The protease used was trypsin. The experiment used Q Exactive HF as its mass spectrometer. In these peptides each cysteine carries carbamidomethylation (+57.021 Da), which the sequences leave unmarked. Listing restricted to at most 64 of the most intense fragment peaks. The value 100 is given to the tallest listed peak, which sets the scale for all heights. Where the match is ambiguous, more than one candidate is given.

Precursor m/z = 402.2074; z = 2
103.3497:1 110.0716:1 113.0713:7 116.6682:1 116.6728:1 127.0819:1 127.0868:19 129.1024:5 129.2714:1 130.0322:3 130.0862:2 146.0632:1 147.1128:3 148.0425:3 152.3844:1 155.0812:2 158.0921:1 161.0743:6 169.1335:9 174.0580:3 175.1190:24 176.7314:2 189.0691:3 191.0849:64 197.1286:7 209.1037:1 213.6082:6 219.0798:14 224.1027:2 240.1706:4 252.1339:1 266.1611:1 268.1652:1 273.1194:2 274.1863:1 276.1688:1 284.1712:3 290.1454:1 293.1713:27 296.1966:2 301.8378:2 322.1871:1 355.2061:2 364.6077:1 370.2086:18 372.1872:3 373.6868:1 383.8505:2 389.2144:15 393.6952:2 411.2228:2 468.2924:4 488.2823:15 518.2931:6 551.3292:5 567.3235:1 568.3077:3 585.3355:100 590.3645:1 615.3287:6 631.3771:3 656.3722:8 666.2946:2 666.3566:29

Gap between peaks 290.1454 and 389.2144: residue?
The gap comes to 99.0690. The residue that fits is valine (V), residue mass 99.0684.

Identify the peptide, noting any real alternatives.
M(+15.99)APVVDR
Estimated probability: 0.99

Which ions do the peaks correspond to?
155.0812: b2-CH4SO, 158.0921: y1-NH3, 169.1335: internal PV-CO, 175.1190: y1, 191.0849: a2, 197.1286: internal PV, 219.0798: b2, 252.1339: b3-CH4SO, 268.1652: internal APV, 273.1194: y2-NH3, 290.1454: y2, 293.1713: y5 2+, 296.1966: internal PVV, 370.2086: precursor-CH4SO 2+, 372.1872: y3-NH3, 389.2144: y3, 393.6952: precursor-NH3 2+, 411.2228: internal PVVD, 488.2823: y4, 567.3235: y5-H2O, 568.3077: y5-NH3, 585.3355: y5, 656.3722: y6

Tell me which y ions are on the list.
y1, y2, y3, y4, y5 and y6.

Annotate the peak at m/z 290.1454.
At m/z 290.1454 the ion is y2, which denotes the last 2 residues (DR), charge 1+.

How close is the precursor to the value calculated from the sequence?
A theoretical m/z of 402.2076 puts the error at -0.6 ppm.

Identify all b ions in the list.
b2.